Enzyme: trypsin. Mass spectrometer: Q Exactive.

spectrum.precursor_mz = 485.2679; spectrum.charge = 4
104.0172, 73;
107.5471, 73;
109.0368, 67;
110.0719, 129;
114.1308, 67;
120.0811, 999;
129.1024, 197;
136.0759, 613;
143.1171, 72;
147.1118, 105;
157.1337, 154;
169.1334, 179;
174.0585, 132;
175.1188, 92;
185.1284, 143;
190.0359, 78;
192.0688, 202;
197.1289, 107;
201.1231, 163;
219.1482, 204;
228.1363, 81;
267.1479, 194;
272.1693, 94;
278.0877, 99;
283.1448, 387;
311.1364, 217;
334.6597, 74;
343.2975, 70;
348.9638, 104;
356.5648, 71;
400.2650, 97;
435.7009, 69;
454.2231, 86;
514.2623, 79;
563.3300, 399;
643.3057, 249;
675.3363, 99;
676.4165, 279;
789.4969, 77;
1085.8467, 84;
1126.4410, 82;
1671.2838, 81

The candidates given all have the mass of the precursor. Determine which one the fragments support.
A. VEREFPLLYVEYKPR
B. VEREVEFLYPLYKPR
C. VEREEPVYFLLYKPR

Best fit: C

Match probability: 99%
Fragment ions:
175.1188  y1+
272.1693  y2+
400.2650  y3+
563.3300  y4+
676.4165  y5+
789.4969  y6+
514.2623  b4+
643.3057  b5+
201.1231  a2+
169.1334  internal PV-CO
197.1289  internal PV
283.1448  internal YF-CO
311.1364  internal YF
120.0811  immonium F
136.0759  immonium Y